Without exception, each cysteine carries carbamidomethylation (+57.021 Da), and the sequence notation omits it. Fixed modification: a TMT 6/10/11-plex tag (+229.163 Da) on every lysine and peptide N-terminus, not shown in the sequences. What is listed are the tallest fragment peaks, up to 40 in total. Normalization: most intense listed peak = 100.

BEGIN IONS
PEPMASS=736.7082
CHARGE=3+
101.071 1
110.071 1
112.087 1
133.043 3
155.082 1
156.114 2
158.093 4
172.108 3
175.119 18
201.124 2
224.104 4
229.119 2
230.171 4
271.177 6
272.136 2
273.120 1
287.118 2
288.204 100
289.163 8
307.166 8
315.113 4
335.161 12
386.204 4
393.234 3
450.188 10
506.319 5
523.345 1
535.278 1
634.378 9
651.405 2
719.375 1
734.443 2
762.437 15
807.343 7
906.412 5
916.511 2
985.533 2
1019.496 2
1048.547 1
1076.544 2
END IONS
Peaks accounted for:
175.12,y1 +R
289.16,y2 +N
807.34,y7
906.41,y8 +V
1019.50,y9 +L
393.23,b1 +Y
506.32,b2 +L
634.38,b3 +Q
762.44,b4 +Q
916.51,b6 +PG
1076.54,b7 +C
158.09,y1-NH3
272.14,y2-NH3
734.44,a4
1048.55,a7
273.12,int GTN
315.11,int PGC
101.07,Q immonium
112.09,R-NH3 immonium
133.04,C(cam) immonium
230.17,tag ion
Rank 1: YLQQPGCLLVGTNMDNR (0.99)
Mods: only the fixed ones
Theoretical neutral mass: 2207.1030 Da
Backbone bonds with an ion: 11 of 16
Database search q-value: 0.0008
Protein: Glycerol-3-phosphate phosphatase (PGP, A6NDG6)
Position in protein: 187-203
Taxon: Homo sapiens
Measured neutral mass: 2207.103 Da

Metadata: Organism(s): Homo sapiens. Proteins were digested with trypsin. MS/MS acquired on Q Exactive HF-X. Where isotope peaks gave a fragment's charge, it was converted to its singly charged m/z.